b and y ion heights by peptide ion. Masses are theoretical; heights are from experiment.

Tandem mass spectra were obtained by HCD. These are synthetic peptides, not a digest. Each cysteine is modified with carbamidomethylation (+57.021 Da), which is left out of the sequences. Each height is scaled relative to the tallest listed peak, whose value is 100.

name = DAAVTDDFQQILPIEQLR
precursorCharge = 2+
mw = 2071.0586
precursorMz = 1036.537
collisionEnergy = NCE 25
Mass  I  Annotation
175.119  3  y1
258.108  14  b3
357.177  8  b4
416.262  4  y3
458.225  2  b5
545.304  4  y4
658.388  2  y5
755.441  100  y6
835.347  8  b8
868.525  48  y7
963.405  8  b9
981.609  17  y8
1091.464  10  b10
1109.668  15  y9
1204.548  26  b11
1237.726  12  y10
1317.632  20  b12
1384.795  8  y11
1527.769  3  b14
1614.849  4  y13
1715.896  8  y14

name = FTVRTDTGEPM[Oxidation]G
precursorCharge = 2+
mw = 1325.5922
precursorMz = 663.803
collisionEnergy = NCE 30
Mass  I  Annotation
223.075  11  y2
249.123  2  b2
320.127  100  y3
504.243  1  b9^2
504.293  2  b4
552.770  5  b10^2
626.287  1  b11^2
720.367  7  b6
821.415  5  b7
878.437  6  b8
1007.479  91  b9

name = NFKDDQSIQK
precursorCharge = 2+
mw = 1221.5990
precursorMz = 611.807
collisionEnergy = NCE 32
Mass  I  Annotation
147.113  33  y1
262.119  20  b2
275.171  36  y2
374.667  1  b6^2
388.255  10  y3
390.214  3  b3
418.183  3  b7^2
475.287  16  y4
481.251  69  y8^2
505.241  10  b4
554.785  48  y9^2
620.267  12  b5
718.373  25  y6
748.326  8  b6
833.400  100  y7
835.358  16  b7
948.442  12  b8
961.495  69  y8
1076.501  4  b9
1108.563  3  y9